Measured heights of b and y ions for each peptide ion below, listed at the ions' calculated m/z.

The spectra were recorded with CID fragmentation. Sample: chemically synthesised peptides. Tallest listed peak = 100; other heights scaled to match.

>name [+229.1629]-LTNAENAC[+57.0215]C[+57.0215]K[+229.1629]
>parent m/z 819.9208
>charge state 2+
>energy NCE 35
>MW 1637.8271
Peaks
343.2543 14% <b1>
376.2757 100% <y1>
505.7335 14% <y6++>
536.3064 21% <y2>
541.2520 7% <y7++>
558.3448 43% <b3>
598.2735 50% <y8++>
629.3820 21% <b4>
648.7973 29% <y9++>
696.3370 57% <y3>
758.4246 57% <b5>
767.3741 100% <y4>
872.4675 29% <b6>
881.4171 43% <y5>
943.5046 29% <b7>
1010.4597 21% <y6>
1081.4968 29% <y7>
1103.5353 21% <b8>
1195.5397 21% <y8>
1263.5659 14% <b9>
1296.5874 64% <y9>

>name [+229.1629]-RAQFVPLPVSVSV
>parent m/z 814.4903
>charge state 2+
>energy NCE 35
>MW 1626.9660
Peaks
457.3084 1% <b2>
464.7820 3% <b6++>
490.2871 1% <y5>
521.3240 16% <b7++>
569.8503 13% <b8++>
585.3670 3% <b3>
587.3399 29% <y6>
619.3846 33% <b9++>
662.9006 100% <b10++>
700.4240 3% <y7>
712.4348 56% <b11++>
732.4354 10% <b4>
755.9508 42% <b12++>
797.4767 20% <y8>
831.5038 44% <b5>
896.5452 4% <y9>
928.5566 3% <b6>
1041.6406 60% <b7>
1043.6135 3% <y10>
1237.7618 11% <b9>
1324.7938 5% <b10>
1423.8623 2% <b11>

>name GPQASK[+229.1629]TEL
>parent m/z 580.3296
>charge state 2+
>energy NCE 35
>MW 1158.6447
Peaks
261.1445 1% <y2>
283.1401 3% <b3>
354.1772 7% <b4>
362.1922 9% <y3>
399.7372 5% <b6++>
441.2092 14% <b5>
450.2610 13% <b7++>
503.2925 12% <y7++>
514.7823 100% <b8++>
551.8189 10% <y8++>
719.4501 10% <y4>
798.4671 16% <b6>
806.4821 19% <y5>
877.5192 16% <y6>
899.5148 6% <b7>
1005.5778 7% <y7>

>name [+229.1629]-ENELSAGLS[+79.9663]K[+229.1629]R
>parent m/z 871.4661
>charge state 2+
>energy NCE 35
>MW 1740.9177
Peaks
359.2128 10% <b1>
470.7626 10% <y6++>
473.2557 33% <b2>
514.2786 17% <y7++>
532.3768 61% <y2>
602.2983 100% <b3>
692.3633 16% <y10++>
699.3752 74% <y3>
715.3824 69% <b4>
784.4103 41% <b10++>
802.4144 28% <b5>
812.4593 47% <y4>
873.4515 4% <b6>
930.4730 44% <b7>
940.5178 12% <y6>
1027.5499 8% <y7>
1043.5570 56% <b8>
1140.6339 16% <y8>
1210.5554 7% <b9>
1269.6765 6% <y9>
1383.7195 9% <y10>
1567.8134 4% <b10>

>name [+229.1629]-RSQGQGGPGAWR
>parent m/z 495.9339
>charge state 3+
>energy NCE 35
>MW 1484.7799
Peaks
175.1190 27% <y1>
193.6393 5% <b1++>
237.1553 7% <b2++>
293.6584 27% <y5++>
301.1846 7% <b3++>
322.1692 9% <y6++>
329.6953 11% <b4++>
350.6799 2% <y7++>
361.1983 11% <y2>
386.2713 7% <b1>
393.7246 14% <b5++>
414.7092 7% <y8++>
422.2354 18% <b6++>
432.2354 14% <y3>
443.2199 9% <y9++>
450.7461 32% <b7++>
473.3033 14% <b2>
489.2568 68% <y4>
499.2725 5% <b8++>
507.2492 5% <y10++>
527.7832 55% <b9++>
550.7653 7% <y11++>
563.3018 100% <b10++>
586.3096 43% <y5>
601.3619 7% <b3>
643.3311 30% <y6>
656.3414 70% <b11++>
658.3834 5% <b4>
700.3525 41% <y7>
828.4111 5% <y8>
843.4634 2% <b6>
885.4326 5% <y9>
900.4849 2% <b7>
1125.5962 5% <b10>

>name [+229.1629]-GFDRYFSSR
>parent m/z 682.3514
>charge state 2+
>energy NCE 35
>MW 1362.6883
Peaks
262.1510 2% <y2>
287.1917 2% <b1>
349.1830 1% <y3>
353.1977 1% <b4++>
408.2116 6% <y6++>
434.2601 3% <b2>
434.7294 1% <b5++>
496.2514 4% <y4>
508.2636 2% <b6++>
549.2870 100% <b3>
551.7796 3% <b7++>
595.2956 27% <b8++>
659.3148 48% <y5>
705.3881 5% <b4>
815.4158 56% <y6>
868.4515 1% <b5>
930.4428 1% <y7>
1015.5199 2% <b6>
1102.5519 2% <b7>
1189.5840 17% <b8>

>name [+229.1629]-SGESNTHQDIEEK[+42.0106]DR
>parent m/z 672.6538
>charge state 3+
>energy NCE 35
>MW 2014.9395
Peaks
230.6293 16% <y3++>
290.1459 3% <y2>
295.1506 1% <y4++>
317.2022 4% <b1>
359.6719 4% <y5++>
374.2237 6% <b2>
416.2140 6% <y6++>
460.2514 18% <y3>
471.7276 35% <b7++>
473.7274 12% <y7++>
503.2663 30% <b3>
535.7568 58% <b8++>
537.7567 44% <y8++>
589.2940 37% <y4>
590.2983 18% <b4>
593.2703 100% <b9++>
606.2862 40% <y9++>
649.8124 19% <b10++>
656.8101 43% <y10++>
704.3412 24% <b5>
714.3336 17% <b11++>
718.3366 38% <y5>
757.3475 17% <y12++>
778.8549 12% <b12++>
805.3889 54% <b6>
821.8688 4% <y13++>
831.4207 34% <y6>
850.3795 6% <y14++>
863.9077 9% <b13++>
921.4212 34% <b14++>
942.4478 15% <b7>
946.4476 66% <y7>
1070.5065 1% <b8>
1074.5062 42% <y8>
1185.5333 3% <b9>
1211.5651 1% <y9>

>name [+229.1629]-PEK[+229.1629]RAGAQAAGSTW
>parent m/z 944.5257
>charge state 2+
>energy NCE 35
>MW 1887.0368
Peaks
306.1448 3% <y2>
456.2656 33% <b2>
521.2354 4% <y5>
584.8638 8% <b7++>
592.2725 5% <y6>
648.8931 58% <b8++>
684.4116 45% <b9++>
716.8965 100% <y12++>
720.3311 59% <y7>
748.4409 66% <b11++>
781.4178 4% <y13++>
791.3682 2% <y8>
791.9569 69% <b12++>
813.5234 18% <b3>
842.4808 84% <b13++>
848.3897 42% <y9>
919.4268 7% <y10>
969.6246 18% <b4>
1040.6617 13% <b5>
1075.5280 14% <y11>
1097.6831 8% <b6>
1168.7202 11% <b7>
1296.7788 8% <b8>
1367.8159 6% <b9>
1432.7858 39% <y12>
1438.8530 4% <b10>
1495.8745 4% <b11>
1561.8284 3% <y13>
1582.9066 2% <b12>

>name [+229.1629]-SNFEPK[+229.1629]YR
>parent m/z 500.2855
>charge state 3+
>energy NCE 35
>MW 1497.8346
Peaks
175.1190 5% <y1>
317.2022 1% <b1>
396.7501 100% <y4++>
431.2452 5% <b2>
461.2714 1% <y5++>
534.8056 3% <y6++>
578.3136 8% <b3>
581.3370 13% <b6++>
591.8271 4% <y7++>
662.8687 22% <b7++>
707.3562 31% <b4>
792.4929 2% <y4>

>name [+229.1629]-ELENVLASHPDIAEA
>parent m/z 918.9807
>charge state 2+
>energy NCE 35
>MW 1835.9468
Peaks
601.3395 5% <b3>
611.8351 5% <b9++>
615.2985 26% <y6>
715.3824 11% <b4>
717.8749 58% <b11++>
752.3574 11% <y7>
774.4170 53% <b12++>
809.9355 58% <b13++>
814.4508 21% <b5>
839.3893 11% <y8>
874.4568 100% <b14++>
910.4265 5% <y9>
927.5349 16% <b6>
998.5720 26% <b7>
1085.6040 26% <b8>
1222.6630 32% <b9>